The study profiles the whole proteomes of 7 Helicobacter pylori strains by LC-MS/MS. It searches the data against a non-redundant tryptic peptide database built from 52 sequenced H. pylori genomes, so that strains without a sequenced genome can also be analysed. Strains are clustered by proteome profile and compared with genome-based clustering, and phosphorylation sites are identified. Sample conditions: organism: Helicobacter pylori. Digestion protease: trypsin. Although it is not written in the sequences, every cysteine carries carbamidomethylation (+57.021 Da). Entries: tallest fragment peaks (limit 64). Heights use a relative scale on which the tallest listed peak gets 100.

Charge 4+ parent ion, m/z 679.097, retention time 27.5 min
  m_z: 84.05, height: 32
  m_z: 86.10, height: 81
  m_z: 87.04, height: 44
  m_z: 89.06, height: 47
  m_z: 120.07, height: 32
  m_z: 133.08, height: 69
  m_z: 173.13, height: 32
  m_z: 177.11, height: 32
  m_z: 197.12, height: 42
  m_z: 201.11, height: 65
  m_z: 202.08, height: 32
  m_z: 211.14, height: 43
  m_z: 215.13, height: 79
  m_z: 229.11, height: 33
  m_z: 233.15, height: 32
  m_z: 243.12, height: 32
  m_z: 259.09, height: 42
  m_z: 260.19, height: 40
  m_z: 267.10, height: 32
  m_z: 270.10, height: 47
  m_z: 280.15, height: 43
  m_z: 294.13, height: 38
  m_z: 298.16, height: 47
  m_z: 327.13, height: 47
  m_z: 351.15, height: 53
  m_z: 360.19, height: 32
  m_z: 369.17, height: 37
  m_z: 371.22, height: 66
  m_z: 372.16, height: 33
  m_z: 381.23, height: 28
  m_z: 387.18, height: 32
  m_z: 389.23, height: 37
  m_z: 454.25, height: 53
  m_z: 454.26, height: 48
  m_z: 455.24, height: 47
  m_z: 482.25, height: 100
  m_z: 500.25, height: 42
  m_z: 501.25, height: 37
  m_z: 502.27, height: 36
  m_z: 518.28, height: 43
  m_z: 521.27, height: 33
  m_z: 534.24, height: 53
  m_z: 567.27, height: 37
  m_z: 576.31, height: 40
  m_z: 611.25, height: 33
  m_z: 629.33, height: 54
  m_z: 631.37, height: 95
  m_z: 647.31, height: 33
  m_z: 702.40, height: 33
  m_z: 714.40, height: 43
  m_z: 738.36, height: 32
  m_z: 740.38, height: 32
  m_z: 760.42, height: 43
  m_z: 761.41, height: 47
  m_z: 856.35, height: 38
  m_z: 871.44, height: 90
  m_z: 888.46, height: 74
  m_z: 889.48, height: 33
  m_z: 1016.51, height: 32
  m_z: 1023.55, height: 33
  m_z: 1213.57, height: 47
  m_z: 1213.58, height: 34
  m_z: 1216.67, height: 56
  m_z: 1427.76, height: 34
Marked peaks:
86.10  Imm-L/I
215.13  a2+
327.13  internal GPGD
369.17  b4-H2O+
371.22  y3-H2O+
387.18  b4+
482.25  b5-H2O+
500.25  y8-NH3++
501.25  y4-NH3+
518.28  y4+
567.27  internal PGDPLS
629.33  b6-H2O+
631.37  y5+
760.42  b7+
871.44  y7-NH3+
888.46  y7+
1016.51  y8+
1216.67  y10+
Peptide candidates:
1) EISGIFLSNGPGDPLSLQQEIEEIK (90%)
Modified residues: none; Formula: C120H193N29O42; Intensity explained: 36%; Bond coverage: 7 of 24; Organism: Helicobacter pylori; Observed mass: 2712.359 Da